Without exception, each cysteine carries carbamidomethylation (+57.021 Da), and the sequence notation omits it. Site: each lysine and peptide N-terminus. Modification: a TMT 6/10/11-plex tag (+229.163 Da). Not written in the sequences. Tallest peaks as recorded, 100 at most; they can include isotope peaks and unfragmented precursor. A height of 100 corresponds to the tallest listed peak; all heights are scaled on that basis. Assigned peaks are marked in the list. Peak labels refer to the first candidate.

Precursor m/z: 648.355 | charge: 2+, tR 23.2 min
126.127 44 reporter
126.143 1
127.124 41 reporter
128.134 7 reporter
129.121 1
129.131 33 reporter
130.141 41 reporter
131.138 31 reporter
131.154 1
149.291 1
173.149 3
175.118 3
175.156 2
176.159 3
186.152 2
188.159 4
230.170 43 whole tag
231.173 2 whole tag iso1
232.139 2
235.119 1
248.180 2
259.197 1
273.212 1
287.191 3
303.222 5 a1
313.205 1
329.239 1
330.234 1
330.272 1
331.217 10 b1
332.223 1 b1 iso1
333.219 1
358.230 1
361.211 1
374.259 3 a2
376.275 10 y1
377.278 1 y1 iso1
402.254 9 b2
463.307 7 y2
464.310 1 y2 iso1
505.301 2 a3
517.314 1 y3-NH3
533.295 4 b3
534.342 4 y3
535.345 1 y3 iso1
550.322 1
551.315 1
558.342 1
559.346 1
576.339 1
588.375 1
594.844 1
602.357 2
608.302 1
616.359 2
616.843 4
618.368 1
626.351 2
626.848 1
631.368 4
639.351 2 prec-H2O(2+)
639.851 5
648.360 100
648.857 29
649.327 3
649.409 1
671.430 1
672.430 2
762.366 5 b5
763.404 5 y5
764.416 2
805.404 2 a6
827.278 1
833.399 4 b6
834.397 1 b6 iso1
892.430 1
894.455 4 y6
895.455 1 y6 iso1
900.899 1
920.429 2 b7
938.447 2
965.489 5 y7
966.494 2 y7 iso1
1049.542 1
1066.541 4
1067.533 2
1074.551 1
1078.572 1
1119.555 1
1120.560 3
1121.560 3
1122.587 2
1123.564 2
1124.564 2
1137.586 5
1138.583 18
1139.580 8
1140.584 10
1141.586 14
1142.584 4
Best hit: TAMDNASK
Certainty: almost certain
PTMs: only the fixed ones | Share of listed intensity explained: 54% | Bonds covered: 6 of 7 | Cleavage: one end was not made by the enzyme

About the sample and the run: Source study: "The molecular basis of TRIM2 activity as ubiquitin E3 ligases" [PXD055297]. The study covers Homo sapiens and Mus musculus. Conditions of this sample: method: TMT isobaric labelling, high pH reversed-phase fractionation, nanoLC-MS/MS DDA; fraction: fraction 10. The sample was digested using trypsin. Dissociation method: HCD.